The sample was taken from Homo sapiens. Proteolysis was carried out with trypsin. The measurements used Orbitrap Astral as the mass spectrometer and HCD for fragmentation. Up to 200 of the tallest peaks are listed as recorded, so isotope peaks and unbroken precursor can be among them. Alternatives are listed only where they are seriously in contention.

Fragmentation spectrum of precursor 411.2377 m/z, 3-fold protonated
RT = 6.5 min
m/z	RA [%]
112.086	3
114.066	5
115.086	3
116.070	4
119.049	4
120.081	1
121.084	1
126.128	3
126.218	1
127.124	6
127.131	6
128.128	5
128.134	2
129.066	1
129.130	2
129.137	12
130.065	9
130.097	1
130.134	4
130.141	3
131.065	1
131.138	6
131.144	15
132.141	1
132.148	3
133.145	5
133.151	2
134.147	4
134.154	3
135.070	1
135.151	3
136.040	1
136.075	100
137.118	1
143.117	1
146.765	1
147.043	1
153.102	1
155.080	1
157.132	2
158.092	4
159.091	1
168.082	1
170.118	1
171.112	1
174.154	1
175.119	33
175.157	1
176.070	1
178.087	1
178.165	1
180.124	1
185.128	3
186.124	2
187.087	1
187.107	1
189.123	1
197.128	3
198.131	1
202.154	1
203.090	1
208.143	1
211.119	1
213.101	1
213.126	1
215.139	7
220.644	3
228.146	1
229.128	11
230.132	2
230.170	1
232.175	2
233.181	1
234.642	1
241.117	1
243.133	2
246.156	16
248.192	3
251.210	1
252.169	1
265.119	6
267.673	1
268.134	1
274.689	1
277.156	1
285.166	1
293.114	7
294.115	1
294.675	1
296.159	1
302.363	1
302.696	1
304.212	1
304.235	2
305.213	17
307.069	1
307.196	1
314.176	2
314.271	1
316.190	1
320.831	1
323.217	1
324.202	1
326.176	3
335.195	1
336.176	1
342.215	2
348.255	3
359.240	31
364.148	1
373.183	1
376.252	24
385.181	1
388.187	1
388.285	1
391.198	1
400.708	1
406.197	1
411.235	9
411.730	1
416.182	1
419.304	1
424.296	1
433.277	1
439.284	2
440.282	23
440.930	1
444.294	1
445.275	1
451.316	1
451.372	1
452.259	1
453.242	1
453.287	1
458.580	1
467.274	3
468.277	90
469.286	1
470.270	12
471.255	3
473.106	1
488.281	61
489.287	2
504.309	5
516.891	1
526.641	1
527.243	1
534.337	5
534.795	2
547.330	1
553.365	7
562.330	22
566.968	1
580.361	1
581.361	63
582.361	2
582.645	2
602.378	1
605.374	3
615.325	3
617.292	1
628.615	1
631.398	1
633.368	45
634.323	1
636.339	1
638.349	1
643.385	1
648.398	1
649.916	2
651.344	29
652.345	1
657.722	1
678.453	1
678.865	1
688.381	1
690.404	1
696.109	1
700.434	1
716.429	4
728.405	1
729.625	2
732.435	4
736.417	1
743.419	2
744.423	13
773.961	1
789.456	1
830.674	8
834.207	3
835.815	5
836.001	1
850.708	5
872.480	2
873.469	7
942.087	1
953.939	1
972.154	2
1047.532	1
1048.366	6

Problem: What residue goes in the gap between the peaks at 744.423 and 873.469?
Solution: That is a gap of 129.046, so it matches glutamate (E) (residue mass 129.043).

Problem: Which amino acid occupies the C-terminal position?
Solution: Arginine, symbol R.

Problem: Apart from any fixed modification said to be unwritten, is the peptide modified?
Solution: Yes. Modification(s): a TMTpro tag on the N-terminus.

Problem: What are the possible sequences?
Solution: (+304.21)-YLYEIAR - firm, 99%

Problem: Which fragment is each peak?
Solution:
imm. R-17	112.086
reporter ion	126.128
reporter ion	127.124
reporter ion	127.131
reporter ion	128.128
reporter ion	128.134
reporter ion	129.130
reporter ion	129.137
reporter ion	130.134
reporter ion	130.141
reporter ion	131.138
reporter ion	131.144
reporter ion	132.141
reporter ion	132.148
reporter ion	133.145
reporter ion	133.151
reporter ion	134.147
reporter ion	134.154
reporter ion	135.151
imm. Y	136.075
int IA-28	157.132
y1-17	158.092
y1	175.119
y3^2	180.124
int IA	185.128
int EI-28	215.139
y2-18	228.146
y2-17	229.128
y2-17 iso1	230.132
int EI	243.133
y2	246.156
int YE-28	265.119
int LY	277.156
int YE	293.114
int YE iso1	294.115
tag ion	305.213
y5^2	326.176
y3-17	342.215
y3	359.240
int LYE-18	388.187
int LYE	406.197
parent^3	411.235
a1	440.282
b1	468.277
y4-18	470.270
y4-17	471.255
y4	488.281
y4 iso1	489.287
a2	553.365
b2	581.361
b2 iso1	582.361
y5-17	634.323
y5	651.344
y5 iso1	652.345
a3	716.429
b3	744.423
b4	873.469

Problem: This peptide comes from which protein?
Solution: Albumin (ALB, P02768), residues 162 to 168 (other genes whose proteins hold it: 1).